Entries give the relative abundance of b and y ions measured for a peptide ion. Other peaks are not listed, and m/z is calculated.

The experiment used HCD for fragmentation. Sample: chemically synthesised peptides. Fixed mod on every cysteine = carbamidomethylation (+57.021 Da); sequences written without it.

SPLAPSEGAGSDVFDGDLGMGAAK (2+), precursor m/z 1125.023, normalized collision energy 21
298.176 12 b3
346.208 6 y4
369.213 40 b4
534.270 8 y6
647.354 13 y7
682.341 11 b7
810.399 12 b9
819.403 18 y9
934.430 5 y10
940.920 100 y20++
954.453 4 b11
976.439 39 y21++
1032.981 12 y22++
1069.480 8 b12
1081.498 16 y11
1081.507 16 y23++
1168.548 7 b13
1180.567 4 y12
1430.643 12 b15
1439.647 14 y15
1602.692 5 b17
1880.833 45 y20

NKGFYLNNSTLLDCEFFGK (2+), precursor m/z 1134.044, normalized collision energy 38
147.113 36 y1
204.134 93 y2
243.145 41 b2
300.167 39 b3
351.203 100 y3
447.235 23 b4
498.271 55 y4
610.298 17 b5
627.314 19 y5
723.382 20 b6
787.344 60 y6
902.371 40 y7
1015.455 17 y8
1316.619 15 y11

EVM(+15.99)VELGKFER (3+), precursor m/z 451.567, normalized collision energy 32
175.119 36 y1
226.119 9 y3++
229.118 28 b2
290.166 11 y4++
304.162 21 y2
318.677 24 y5++
375.219 52 y6++
376.154 17 b3
439.740 40 y7++
451.230 100 y3
451.736 2 b8++
489.274 51 y8++
562.792 36 y9++
579.325 14 y4
612.326 2 y10++
636.346 92 y5
749.430 59 y6
878.473 46 y7
977.541 9 y8

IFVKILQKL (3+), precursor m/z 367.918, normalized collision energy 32
132.102 16 y1
260.197 100 y2
261.160 17 b2
371.763 28 y6++
388.255 28 y3
488.323 40 b4
494.831 6 y8++
501.340 52 y4
601.407 18 b5
614.424 50 y5
742.519 64 y6
841.587 8 y7

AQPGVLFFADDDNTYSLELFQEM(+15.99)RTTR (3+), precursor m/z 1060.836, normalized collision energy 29
175.119 17 y1
200.103 38 b2
566.330 12 b6
713.398 11 b7
952.962 25 y15++
1010.476 34 y16++
1067.989 35 y17++
1125.503 53 y18++
1161.021 89 y19++
1234.555 76 y20++
1276.584 58 b12
1308.090 100 y21++
1364.632 89 y22++
1414.166 16 y23++
1491.203 37 y25++
1491.675 71 b14

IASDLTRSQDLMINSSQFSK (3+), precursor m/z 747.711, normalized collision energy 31
147.113 11 y1
185.128 47 b2
234.145 16 y2
381.213 19 y3
387.187 9 b4
509.272 5 y4
544.273 32 b10++
577.797 5 y10++
596.304 13 y5
600.815 8 b11++
683.336 24 y6
797.379 69 y7
844.452 5 b8
871.431 15 y15++
910.463 53 y8
927.973 18 y16++
985.486 14 y17++
1029.002 100 y18++
1041.503 22 y9
1064.521 51 y19++
1087.538 40 b10
1154.587 9 y10
1200.622 16 b11
1331.662 19 b12

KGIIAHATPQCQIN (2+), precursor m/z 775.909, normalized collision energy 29
133.061 14 y1
246.145 14 y2
534.234 13 y4
589.311 30 b11++
620.388 14 b6
653.340 100 b12++
691.425 24 b7
709.882 39 b13++
759.345 29 y6
792.473 57 b8
1017.584 33 b10
1177.615 16 b11
1305.673 31 b12

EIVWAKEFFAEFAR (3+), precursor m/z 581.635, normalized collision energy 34
175.119 21 y1
243.134 47 b2
246.156 14 y2
297.156 2 y5++
342.202 7 b3
370.690 3 y6++
393.224 57 y3
522.267 63 y4
528.282 2 b4
572.793 40 y9++
593.304 100 y5
599.319 5 b5
608.311 35 y10++
701.351 36 y11++
727.414 1 b6
740.373 45 y6
750.885 25 y12++
856.456 4 b7
887.441 41 y7
1003.525 3 b8
1016.484 50 y8
1144.579 15 y9
1215.616 17 y10
1401.695 1 y11

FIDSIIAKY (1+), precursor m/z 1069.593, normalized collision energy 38
182.081 1 y1
261.160 100 b2
310.176 31 y2
376.187 68 b3
381.213 13 y3
463.219 63 b4
494.297 4 y4
576.303 6 b5
607.381 1 y5
689.387 1 b6
694.413 1 y6
809.440 1 y7

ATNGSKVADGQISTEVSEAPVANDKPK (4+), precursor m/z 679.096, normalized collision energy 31
147.113 13 y1
173.092 33 b2
244.166 21 y2
372.261 12 y3
434.748 37 y8++
451.222 9 b10++
470.267 11 y9++
487.287 3 y4
515.252 14 b11++
524.602 4 y15+++
534.788 6 y10++
559.283 6 b6
571.794 7 b12++
578.304 21 y11++
601.330 12 y5
615.310 4 b13++
627.838 18 y12++
658.352 11 b7
672.367 28 y6
692.359 19 y13++
729.389 9 b8
742.883 23 y14++
771.436 10 y7
786.399 68 y15++
823.405 5 b17++
842.941 18 y16++
844.416 14 b9
847.765 8 y25+++
868.489 100 y8
901.437 10 b10
939.526 31 y9
1029.496 43 b11
1068.568 13 y10
1142.580 6 b12
1155.600 37 y11
1254.669 11 y12